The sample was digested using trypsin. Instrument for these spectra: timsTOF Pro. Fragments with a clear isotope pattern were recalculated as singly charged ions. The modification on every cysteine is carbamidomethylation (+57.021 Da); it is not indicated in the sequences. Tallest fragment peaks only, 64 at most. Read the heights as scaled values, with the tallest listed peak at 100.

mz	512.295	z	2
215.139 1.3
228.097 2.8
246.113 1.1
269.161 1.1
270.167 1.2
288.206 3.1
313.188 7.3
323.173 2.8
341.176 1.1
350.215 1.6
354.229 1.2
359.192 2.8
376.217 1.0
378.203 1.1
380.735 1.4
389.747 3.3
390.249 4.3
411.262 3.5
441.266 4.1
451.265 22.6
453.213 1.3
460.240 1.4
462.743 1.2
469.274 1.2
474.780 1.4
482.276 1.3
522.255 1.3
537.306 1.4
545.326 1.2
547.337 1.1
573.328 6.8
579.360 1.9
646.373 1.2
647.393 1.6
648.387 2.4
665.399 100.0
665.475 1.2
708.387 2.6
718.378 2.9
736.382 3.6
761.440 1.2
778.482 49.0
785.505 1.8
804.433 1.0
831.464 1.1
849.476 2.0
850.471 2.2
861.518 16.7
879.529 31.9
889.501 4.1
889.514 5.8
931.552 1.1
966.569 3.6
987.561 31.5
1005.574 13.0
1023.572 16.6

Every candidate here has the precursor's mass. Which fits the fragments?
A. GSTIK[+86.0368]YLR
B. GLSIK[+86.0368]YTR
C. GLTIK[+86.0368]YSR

GSTIK[+86.0368]YLR, listed as A.

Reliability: highly likely
Fragment ions: 215.139: TI internal, 228.097: b3-H2O, 246.113: b3, 288.206: y2, 341.176: b4-H2O, 359.192: b4, 378.203: K[+86.0368]Y internal, 389.747: y5^2+, 451.265: y3, 474.780: y7-H2O^2+, 573.328: b5, 647.393: y4-H2O, 665.399: y4, 718.378: b6-H2O, 736.382: b6, 778.482: y5, 831.464: b7-H2O, 849.476: b7, 861.518: y6-H2O, 879.529: y6, 966.569: y7